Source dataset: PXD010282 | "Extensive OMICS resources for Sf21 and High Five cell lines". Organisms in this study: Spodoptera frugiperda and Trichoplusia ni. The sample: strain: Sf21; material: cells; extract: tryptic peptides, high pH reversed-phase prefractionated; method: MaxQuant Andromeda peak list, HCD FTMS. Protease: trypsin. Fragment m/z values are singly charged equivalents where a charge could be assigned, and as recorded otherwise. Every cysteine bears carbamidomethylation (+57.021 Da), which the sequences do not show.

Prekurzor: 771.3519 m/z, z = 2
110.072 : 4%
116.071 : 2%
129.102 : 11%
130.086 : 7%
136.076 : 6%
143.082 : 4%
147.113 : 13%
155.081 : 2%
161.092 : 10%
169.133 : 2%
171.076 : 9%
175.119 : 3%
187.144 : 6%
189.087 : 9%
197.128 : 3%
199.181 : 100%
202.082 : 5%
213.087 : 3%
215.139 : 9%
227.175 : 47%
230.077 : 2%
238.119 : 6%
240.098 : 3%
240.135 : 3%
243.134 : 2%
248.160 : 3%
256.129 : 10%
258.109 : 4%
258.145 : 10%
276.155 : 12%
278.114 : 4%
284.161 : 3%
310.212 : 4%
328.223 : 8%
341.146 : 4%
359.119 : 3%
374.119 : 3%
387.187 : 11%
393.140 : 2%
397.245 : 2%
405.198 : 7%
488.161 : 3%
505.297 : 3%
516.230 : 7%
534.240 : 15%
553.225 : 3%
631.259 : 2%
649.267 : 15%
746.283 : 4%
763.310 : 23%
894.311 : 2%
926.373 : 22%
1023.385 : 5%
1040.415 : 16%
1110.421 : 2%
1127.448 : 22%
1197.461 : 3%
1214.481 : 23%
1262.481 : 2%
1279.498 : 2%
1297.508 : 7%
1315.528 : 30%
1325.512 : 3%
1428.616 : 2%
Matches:
1. LLTSSNYNDEEEK, probability 99%
Elemental formula: C64H100N16O28; Theoretical neutral mass: 1540.6893 Da; Precursor neutral mass: 1540.689 Da; Specificity: one end was not made by the enzyme; Stretches of unproven order: none
Fragment assignments:
y1-H2O	129.10
y1-NH3	130.09
Y immonium	136.08
y1	147.11
TS-CO internal	161.09
TS-H2O internal	171.08
LT-CO internal	187.14
TS internal	189.09
LT-H2O internal	197.13
a2	199.18
SN internal	202.08
LT internal	215.14
b2	227.18
ND internal	230.08
y2-H2O	258.15
y2	276.16
NY internal	278.11
b3-H2O	310.21
b3	328.22
NDE internal	359.12
DEE internal	374.12
y3-H2O	387.19
YND internal	393.14
b4-H2O	397.25
y3	405.20
NDEE internal	488.16
y4-H2O	516.23
y4	534.24
y5-H2O	631.26
y5	649.27
y6-NH3	746.28
y6	763.31
y7	926.37
y8-NH3	1023.39
y8	1040.42
y9-NH3	1110.42
y9	1127.45
y10-NH3	1197.46
y10	1214.48
y11-H2O	1297.51
y11	1315.53
y12	1428.62